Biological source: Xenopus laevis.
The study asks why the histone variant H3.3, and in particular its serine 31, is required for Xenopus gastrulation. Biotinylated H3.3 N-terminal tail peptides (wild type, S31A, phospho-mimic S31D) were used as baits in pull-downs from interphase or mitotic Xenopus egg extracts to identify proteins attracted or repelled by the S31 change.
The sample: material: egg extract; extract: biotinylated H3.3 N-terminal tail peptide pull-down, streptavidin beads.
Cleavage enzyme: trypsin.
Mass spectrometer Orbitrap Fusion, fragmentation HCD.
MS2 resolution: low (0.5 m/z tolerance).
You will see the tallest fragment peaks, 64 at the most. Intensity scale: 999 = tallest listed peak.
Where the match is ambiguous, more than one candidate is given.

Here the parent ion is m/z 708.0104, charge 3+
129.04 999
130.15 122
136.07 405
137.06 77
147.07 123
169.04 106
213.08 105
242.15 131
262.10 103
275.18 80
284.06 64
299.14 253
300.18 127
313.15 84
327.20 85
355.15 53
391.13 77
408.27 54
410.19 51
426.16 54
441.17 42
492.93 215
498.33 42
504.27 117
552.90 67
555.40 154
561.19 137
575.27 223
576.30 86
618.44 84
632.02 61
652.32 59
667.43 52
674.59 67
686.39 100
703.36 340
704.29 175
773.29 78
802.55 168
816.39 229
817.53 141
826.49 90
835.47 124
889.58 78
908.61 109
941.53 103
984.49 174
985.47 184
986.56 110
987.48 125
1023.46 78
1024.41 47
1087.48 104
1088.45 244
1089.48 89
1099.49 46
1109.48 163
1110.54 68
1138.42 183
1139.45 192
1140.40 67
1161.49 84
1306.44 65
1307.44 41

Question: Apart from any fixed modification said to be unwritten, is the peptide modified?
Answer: None to report.

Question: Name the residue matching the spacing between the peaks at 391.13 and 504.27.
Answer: The gap comes to 113.14. The residue that fits is leucine or isoleucine (L/I), residue mass 113.08.

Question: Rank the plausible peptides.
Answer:
1) ATAENHEQAADPAIQALESR (confidence 99%)

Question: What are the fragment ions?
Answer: 262.10 [y2], 355.15 [b4-H2O], 391.13 [y3], 441.17 [b8++], 492.93 [y9++], 504.27 [y4], 561.19 [b11-NH3++ or b11-H2O++], 575.27 [y5], 576.30 [y5 13C], 618.44 [b12++], 686.39 [y6-NH3], 703.36 [y6], 704.29 [y6 13C], 816.39 [y7], 817.53 [y7 13C], 984.49 [y9], 1023.46 [b10], 1024.41 [b10 13C], 1099.49 [y10], 1138.42 [b11], 1306.44 [b13], 1307.44 [b13 13C]

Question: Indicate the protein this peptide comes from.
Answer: Aminoacyl tRNA synthase complex-interacting multifunctional protein 2 (aimp2.S, Q6INU4), residues 31 to 50.